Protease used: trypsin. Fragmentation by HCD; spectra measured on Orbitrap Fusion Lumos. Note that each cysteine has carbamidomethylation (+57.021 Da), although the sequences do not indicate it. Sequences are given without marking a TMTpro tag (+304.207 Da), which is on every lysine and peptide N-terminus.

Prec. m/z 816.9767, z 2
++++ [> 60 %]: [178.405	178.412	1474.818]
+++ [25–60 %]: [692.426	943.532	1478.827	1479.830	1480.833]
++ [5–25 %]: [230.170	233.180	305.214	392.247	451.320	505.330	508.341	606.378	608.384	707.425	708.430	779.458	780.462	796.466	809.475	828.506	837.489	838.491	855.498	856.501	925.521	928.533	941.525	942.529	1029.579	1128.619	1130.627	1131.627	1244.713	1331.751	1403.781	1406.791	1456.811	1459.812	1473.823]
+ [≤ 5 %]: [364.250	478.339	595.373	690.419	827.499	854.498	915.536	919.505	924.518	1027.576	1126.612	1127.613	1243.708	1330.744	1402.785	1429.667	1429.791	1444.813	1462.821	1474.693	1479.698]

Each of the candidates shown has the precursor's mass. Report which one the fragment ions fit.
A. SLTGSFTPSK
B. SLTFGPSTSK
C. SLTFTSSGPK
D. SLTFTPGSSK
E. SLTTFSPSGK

Answer: E, SLTTFSPSGK.

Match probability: 0.99
Fragment assignments: y1 451.320; y2 508.341; y3 595.373; y4 692.426; y5 779.458; y7 1027.576; y8 1128.619; b1 392.247; b2 505.330; b3 606.378; b4 707.425; b5 854.498; b6 941.525; a1 364.250; intact tag 305.214